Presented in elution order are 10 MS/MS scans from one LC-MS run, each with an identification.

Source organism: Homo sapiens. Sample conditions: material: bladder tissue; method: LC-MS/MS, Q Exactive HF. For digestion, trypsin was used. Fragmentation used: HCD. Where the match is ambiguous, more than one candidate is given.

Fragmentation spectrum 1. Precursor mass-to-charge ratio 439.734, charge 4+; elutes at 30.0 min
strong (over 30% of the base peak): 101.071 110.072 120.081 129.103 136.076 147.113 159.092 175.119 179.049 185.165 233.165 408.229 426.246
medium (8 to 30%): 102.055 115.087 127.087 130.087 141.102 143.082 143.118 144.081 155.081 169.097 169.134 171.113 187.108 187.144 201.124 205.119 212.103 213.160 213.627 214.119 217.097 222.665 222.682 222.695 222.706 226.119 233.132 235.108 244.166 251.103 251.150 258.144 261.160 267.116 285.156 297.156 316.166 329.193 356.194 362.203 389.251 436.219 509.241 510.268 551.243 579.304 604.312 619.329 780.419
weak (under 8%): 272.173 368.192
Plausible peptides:
- AAAAAATAPPSPGPAQPGPR	probable, 90%
PTMs: none
Molecular formula: C76H122N24O24
Calculated monoisotopic mass: 1754.9064 Da
Bond coverage: 9 of 19
From protein: Sterile alpha motif domain-containing protein 1 (SAMD1, Q6SPF0)
Protein positions: 151-170
Annotation: 175.119 y1; 272.173 y2; 329.193 y3; 426.246 y4; 213.627 y4^2+; 579.304 y12^2+; 143.082 b2; 214.119 b3; 285.156 b4; 356.194 b5; 510.268 b7-18; 115.087 a2; 101.071 Q immonium

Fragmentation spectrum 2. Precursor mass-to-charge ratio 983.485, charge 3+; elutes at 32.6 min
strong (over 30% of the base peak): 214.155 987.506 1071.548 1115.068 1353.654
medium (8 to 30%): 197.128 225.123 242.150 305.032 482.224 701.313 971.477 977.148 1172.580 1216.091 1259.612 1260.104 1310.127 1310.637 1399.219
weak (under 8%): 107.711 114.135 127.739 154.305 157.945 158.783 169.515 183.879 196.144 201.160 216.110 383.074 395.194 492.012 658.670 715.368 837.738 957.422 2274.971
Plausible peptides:
- QLSTSSDSPAPASSSSQVTASTSQQPVRR at M+1	probable, 90%
PTMs: none
Molecular formula: C118H199N39O49
Calculated monoisotopic mass: 2946.4279 Da
Bond coverage: 8 of 28
From protein: KAT8 regulatory NSL complex subunit 1 (KANSL1, Q7Z3B3)
Protein positions: 825-853
Annotation: 987.506 y19^2+; 1071.548 y21^2+; 1115.068 y22^2+; 1172.580 y23^2+; 1216.091 y24^2+; 1259.612 y25^2+; 1310.127 y26^2+; 1353.654 y27^2+; 242.150 b2; 225.123 b2-17; 701.313 b7-18; 957.422 b10-17; 214.155 a2; 977.148 p-18^3+; 197.128 PV internal; 1260.104 y25^2+ iso1; 1310.637 y26^2+ iso1

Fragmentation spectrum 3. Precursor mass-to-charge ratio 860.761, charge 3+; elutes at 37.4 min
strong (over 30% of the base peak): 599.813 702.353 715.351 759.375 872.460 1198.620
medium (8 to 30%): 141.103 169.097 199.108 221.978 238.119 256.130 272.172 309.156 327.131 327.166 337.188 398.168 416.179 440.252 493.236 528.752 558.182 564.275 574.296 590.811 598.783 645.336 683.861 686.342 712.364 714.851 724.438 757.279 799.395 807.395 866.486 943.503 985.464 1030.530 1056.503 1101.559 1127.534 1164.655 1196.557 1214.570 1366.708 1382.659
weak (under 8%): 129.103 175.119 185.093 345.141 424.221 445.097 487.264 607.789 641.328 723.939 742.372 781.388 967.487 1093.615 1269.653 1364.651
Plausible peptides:
- [Acetyl]-ASGSAGKPTGEAASPAPASAIGGASSQPR	secure, 99%
PTMs: acetylation on the N-terminus
Molecular formula: C106H174N34O41
Calculated monoisotopic mass: 2579.2576 Da
Bond coverage: 20 of 28
From protein: Talin rod domain-containing protein 1 (TLNRD1, Q9H1K6)
Protein positions: 2-30
Annotation: 175.119 y1; 272.172 y2; 487.264 y4; 574.296 y5; 645.336 y6; 702.353 y7; 759.375 y8; 872.460 y9; 943.503 y10; 1030.530 y11; 1101.559 y12; 1198.620 y13; 599.813 y13^2+; 1269.653 y14; 1366.708 y15; 683.861 y15^2+; 345.141 b4; 416.179 b5; 799.395 b9; 985.464 b11; 493.236 b11^2+; 1056.503 b12; 528.752 b12^2+; 1127.534 b13; 564.275 b13^2+; 1214.570 b14; 607.789 b14^2+; 1382.659 b16; 590.811 y13-18^2+; 327.131 b4-18; 398.168 b5-18; 781.388 b9-18; 1196.557 b14-18; 598.783 b14-18^2+; 1364.651 b16-18; 141.103 PA-28 internal; 169.097 PA internal; 185.093 SP internal; 199.108 PT internal; 238.119 PTG-18 internal; 256.130 PTG internal; 327.166 AASP internal; 337.188 PAPA internal; 424.221 PAPAS internal; 440.252 PASAI internal

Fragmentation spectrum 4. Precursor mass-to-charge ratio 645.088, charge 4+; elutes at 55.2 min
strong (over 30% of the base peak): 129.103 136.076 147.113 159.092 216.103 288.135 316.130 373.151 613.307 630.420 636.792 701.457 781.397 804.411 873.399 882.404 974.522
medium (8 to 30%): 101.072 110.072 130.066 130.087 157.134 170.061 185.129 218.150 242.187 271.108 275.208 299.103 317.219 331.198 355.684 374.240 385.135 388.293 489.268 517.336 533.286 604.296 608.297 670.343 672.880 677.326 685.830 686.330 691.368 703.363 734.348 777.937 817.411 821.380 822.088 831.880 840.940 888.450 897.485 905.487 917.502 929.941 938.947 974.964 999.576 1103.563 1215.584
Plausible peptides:
- LYREDGSGQQVHYETLALELKK	secure, 99%
PTMs: none
Molecular formula: C114H181N31O37
Calculated monoisotopic mass: 2576.3235 Da
Bond coverage: 14 of 21
From protein: Nesprin-2 (SYNE2, Q8WXH0)
Protein positions: 4556-4577
Annotation: 147.113 y1; 275.208 y2; 388.293 y3; 517.336 y4; 630.420 y5; 701.457 y6; 672.880 y11^2+; 822.088 y21^3+; 677.326 b5; 734.348 b6; 821.380 b7; 685.830 b12^2+; 831.880 b14^2+; 882.404 b15^2+; 938.947 b16^2+; 129.103 y1-18; 130.087 y1-17; 777.937 y13-17^2+; 1215.584 b11-18; 608.297 b11-18^2+; 873.399 b15-18^2+; 929.941 b16-18^2+; 101.072 Q immonium; 110.072 H immonium; 136.076 Y immonium; 686.330 b12^2+ iso1

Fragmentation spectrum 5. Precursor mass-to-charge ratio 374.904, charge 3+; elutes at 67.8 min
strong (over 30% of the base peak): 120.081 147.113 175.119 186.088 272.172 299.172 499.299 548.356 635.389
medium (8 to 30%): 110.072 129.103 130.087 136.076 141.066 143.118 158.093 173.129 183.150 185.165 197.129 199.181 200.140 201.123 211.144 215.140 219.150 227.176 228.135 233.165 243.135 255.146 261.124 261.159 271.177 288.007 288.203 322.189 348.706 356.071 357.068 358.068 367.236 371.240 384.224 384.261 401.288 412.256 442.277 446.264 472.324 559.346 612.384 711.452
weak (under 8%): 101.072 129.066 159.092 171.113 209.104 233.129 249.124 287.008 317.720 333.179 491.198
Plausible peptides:
- ANLIVLGAVPR	secure, 99%
PTMs: none
Molecular formula: C51H91N15O13
Calculated monoisotopic mass: 1121.6921 Da
Bond coverage: 9 of 10
From protein: Armadillo repeat-containing protein 8 (ARMC8, Q8IUR7)
Protein positions: 55-65
Annotation: 175.119 y1; 272.172 y2; 371.240 y3; 442.277 y4; 499.299 y5; 612.384 y6; 711.452 y7; 186.088 b2; 299.172 b3; 412.256 b4; 255.146 y2-17; 158.093 a2; 271.177 a3; 384.261 a4; 228.135 GAV internal

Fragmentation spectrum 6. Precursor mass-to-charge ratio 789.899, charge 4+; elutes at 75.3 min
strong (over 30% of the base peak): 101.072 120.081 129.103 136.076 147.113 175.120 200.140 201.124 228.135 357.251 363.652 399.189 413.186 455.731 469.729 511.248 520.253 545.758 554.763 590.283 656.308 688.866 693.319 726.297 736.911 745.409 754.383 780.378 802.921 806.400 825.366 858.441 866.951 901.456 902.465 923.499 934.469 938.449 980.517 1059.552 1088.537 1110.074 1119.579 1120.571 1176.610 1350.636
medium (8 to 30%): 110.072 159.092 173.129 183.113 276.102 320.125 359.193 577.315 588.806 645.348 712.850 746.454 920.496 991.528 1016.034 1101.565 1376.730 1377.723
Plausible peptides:
- [Gln->pyro-Glu]-QQPHDHVITSANLQDLSLGGKDELTMAVR	secure, 99%
PTMs: cyclisation to pyroglutamate on the N-terminus
Molecular formula: C134H218N40O46S
Calculated monoisotopic mass: 3155.5670 Da
Bond coverage: 17 of 28
From protein: RUN domain-containing protein 1 (RUNDC1, Q96C34)
Protein positions: 399-427
Annotation: 175.120 y1; 577.315 y5; 934.469 y8; 1119.579 y10; 1176.610 y11; 588.806 y11^2+; 645.348 y12^2+; 1376.730 y13; 688.866 y13^2+; 745.409 y14^2+; 802.921 y15^2+; 866.951 y16^2+; 923.499 y17^2+; 980.517 y18^2+; 1016.034 y19^2+; 1059.552 y20^2+; 1110.074 y21^2+; 726.297 b6; 363.652 b6^2+; 825.366 b7; 413.186 b7^2+; 938.449 b8; 469.729 b8^2+; 520.253 b9^2+; 656.308 b12^2+; 712.850 b13^2+; 1101.565 y10-18; 858.441 y16-17^2+; 320.125 b3-17; 511.248 b9-18^2+; 554.763 b10-18^2+; 590.283 b11-18^2+; 173.129 LS-28 internal; 183.113 LS-18 internal; 200.140 NL-28 internal; 201.124 LS internal; 228.135 NL internal; 101.072 Q immonium; 110.072 H immonium; 1377.723 y13 iso1

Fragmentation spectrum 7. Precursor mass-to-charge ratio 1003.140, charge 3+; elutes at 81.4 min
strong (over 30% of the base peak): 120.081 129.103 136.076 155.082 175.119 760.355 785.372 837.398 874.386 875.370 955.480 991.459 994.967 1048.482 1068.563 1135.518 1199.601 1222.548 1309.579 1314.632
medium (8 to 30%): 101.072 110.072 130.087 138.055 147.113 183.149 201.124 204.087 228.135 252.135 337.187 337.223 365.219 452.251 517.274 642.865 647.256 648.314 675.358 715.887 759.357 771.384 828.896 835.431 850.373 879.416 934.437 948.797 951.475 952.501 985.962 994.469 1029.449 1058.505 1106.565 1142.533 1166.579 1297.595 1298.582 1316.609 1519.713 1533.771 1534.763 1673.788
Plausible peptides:
- QPDWHLDPGLSSPGPLSSSGGGSDSGGLWR at M+1	probable, 90%
PTMs: none
Molecular formula: C130H192N38O45
Calculated monoisotopic mass: 3005.3904 Da
Bond coverage: 10 of 29
From protein: CREB/ATF bZIP transcription factor (CREBZF, Q9NS37)
Protein positions: 115-144
Annotation: 175.119 y1; 675.358 y6; 934.437 y9; 991.459 y10; 1048.482 y11; 1135.518 y12; 1222.548 y13; 1309.579 y14; 1519.713 y16; 760.355 y16^2+; 1673.788 y18; 837.398 y18^2+; 647.256 b5-17; 759.357 b6-18; 874.386 b7-18; 875.370 b7-17; 1029.449 b9-17; 1142.533 b10-17; 101.072 a1; 155.082 PG internal; 201.124 LS internal; 228.135 GGL internal; 252.135 PGP internal; 365.219 PGPL internal; 452.251 PGPLS internal; 110.072 H immonium

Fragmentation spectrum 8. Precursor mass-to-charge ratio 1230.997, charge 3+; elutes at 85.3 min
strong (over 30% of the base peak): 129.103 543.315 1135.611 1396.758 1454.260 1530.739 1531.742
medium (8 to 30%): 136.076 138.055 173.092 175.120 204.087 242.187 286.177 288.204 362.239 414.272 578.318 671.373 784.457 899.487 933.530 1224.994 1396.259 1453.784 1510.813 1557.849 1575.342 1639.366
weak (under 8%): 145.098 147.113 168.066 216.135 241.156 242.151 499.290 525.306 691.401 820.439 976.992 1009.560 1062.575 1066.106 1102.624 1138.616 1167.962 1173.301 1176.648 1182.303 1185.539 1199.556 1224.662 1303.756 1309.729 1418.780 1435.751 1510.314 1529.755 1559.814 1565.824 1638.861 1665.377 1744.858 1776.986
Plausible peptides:
- TAIKEQLDSSNSTIAILQTEKDKLELEITDSKK at M+1	probable, 90%
PTMs: none
Molecular formula: C158H273N41O59
Calculated monoisotopic mass: 3688.9622 Da
Bond coverage: 19 of 32
From protein: General vesicular transport factor p115 (USO1, O60763)
Protein positions: 872-904
Annotation: 147.113 y1; 362.239 y3; 578.318 y5; 691.401 y6; 820.439 y7; 933.530 y8; 1062.575 y9; 1303.756 y11; 1418.780 y12; 1776.986 y15; 1009.560 y17^2+; 1066.106 y18^2+; 1396.259 y25^2+; 1453.784 y26^2+; 1510.314 y27^2+; 1638.861 y29^2+; 1135.611 y30^3+; 1173.301 y31^3+; 173.092 b2; 286.177 b3; 414.272 b4; 543.315 b5; 671.373 b6; 784.457 b7; 899.487 b8; 1559.814 b15; 129.103 y1-18; 1565.824 y28-17^2+; 525.306 b5-18; 145.098 a2; 1224.662 p-18^3+; 1224.994 p-17^3+; 216.135 SK internal; 242.151 QL internal; 242.187 IK internal; 499.290 IKEQ internal; 1396.758 y25^2+ iso1; 1510.813 y27^2+ iso1; 1639.366 y29^2+ iso1

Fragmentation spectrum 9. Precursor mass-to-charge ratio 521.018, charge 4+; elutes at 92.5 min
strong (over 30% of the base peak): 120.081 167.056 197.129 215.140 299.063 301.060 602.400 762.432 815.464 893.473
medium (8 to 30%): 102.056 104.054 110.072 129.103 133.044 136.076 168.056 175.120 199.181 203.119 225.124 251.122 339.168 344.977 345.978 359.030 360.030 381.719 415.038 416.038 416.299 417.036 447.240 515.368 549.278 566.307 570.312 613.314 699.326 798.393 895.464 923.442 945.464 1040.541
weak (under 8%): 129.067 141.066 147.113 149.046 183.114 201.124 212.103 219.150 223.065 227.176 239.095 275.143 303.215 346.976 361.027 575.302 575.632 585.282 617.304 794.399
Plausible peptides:
- ELNARPMEVFMC[Carbamidomethyl]SVLKR at M+1	probable, 90%
PTMs: carbamidomethylation on C12
Molecular formula: C89H150N26O25S3
Calculated monoisotopic mass: 2079.0428 Da
Bond coverage: 11 of 16
From protein: Small COPII coat GTPase SAR1A (SAR1A, Q9NR31)
Protein positions: 167-183
Annotation: 175.120 y1; 303.215 y2; 416.299 y3; 515.368 y4; 602.400 y5; 762.432 y6; 381.719 y6^2+; 893.473 y7; 447.240 y7^2+; 1040.541 y8; 570.312 y9^2+; 575.302 y14^3+; 613.314 y15^3+; 225.124 b2-18; 339.168 b3-18; 566.307 b5-18; 794.399 b7-18; 923.442 b8-18; 102.056 a1; 215.140 a2; 104.054 M immonium; 120.081 F immonium; 133.044 C(cam) immonium; 575.632 y14^3+ iso1

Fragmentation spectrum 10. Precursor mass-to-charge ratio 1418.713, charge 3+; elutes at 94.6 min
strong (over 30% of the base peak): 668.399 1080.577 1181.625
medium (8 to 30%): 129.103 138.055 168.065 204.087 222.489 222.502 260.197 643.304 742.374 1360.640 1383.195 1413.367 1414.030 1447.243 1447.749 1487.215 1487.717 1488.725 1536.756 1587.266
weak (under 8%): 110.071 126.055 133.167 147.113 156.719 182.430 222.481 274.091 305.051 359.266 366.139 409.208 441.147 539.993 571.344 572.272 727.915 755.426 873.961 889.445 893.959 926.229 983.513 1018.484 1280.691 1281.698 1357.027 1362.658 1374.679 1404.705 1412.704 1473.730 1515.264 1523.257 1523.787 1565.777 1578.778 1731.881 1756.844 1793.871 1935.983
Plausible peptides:
- ADKQEAVFENLDKPGETQVISYEMLHVTPPMSPPDVLK at M+1	probable, 90%
PTMs: none
Molecular formula: C189H298N46O61S2
Calculated monoisotopic mass: 4252.1072 Da
Bond coverage: 17 of 37
From protein: Sulfide:quinone oxidoreductase, mitochondrial (SQOR, Q9Y6N5)
Protein positions: 268-305
Annotation: 147.113 y1; 260.197 y2; 359.266 y3; 571.344 y5; 668.399 y6; 755.426 y7; 983.513 y9; 1080.577 y10; 1181.625 y11; 1280.691 y12; 1383.195 y25^2+; 1447.243 y26^2+; 572.272 b5; 643.304 b6; 742.374 b7; 889.445 b8; 1018.484 b9; 1360.640 b12; 1488.725 b13; 1487.215 b26^2+; 1536.756 b27^2+; 1587.266 b28^2+; 129.103 y1-18; 1935.983 y17-18; 1374.679 y25-17^2+; 1578.778 b28-17^2+; 1412.704 p-17^3+; 409.208 PPDV internal; 110.071 H immonium; 1281.698 y12 iso1; 1447.749 y26^2+ iso1; 1487.717 b26^2+ iso1